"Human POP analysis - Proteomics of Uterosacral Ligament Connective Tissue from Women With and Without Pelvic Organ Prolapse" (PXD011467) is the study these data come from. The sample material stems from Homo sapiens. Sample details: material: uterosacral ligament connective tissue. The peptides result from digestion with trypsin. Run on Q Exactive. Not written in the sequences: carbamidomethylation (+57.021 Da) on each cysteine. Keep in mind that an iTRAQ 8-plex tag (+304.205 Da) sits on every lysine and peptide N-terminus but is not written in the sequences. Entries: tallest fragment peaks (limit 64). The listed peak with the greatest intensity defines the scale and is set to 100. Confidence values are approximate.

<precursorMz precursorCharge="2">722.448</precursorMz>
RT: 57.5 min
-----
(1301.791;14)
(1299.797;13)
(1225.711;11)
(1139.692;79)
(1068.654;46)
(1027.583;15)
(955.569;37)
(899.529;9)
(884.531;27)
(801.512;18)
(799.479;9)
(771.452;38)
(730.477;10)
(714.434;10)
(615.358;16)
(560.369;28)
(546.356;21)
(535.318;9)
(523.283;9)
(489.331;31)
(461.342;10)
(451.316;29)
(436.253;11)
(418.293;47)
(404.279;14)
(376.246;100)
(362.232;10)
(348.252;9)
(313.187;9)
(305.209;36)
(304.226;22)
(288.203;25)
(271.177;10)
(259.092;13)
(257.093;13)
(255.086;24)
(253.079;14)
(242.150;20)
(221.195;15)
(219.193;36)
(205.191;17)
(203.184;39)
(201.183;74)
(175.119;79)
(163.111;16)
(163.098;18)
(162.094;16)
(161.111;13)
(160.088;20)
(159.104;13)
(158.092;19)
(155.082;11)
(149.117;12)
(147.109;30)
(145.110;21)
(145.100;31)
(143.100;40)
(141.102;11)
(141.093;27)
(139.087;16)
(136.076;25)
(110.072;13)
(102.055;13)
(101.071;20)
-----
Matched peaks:
101.071: immonium Q
158.092: y1-NH3
175.119: y1
242.150: int ALG
271.177: y2-NH3
288.203: y2
313.187: int ALQ
348.252: a1
376.246: b1
461.342: a2
489.331: b2
560.369: b3
714.434: y6
730.477: b5
771.452: y7
801.512: b6
884.531: y8
955.569: y9
1068.654: y10
Possible sequences: {"ALALGALQNIR": "confident, 99%"}
Formula: C57[13C]7H114N19[15N]O17
Intensity explained: 36%
Protein match: Collagen alpha-1(XII) chain (COL12A1, Q99715)
Taxon: Homo sapiens
Order not fixed by the main ion series: L7-N9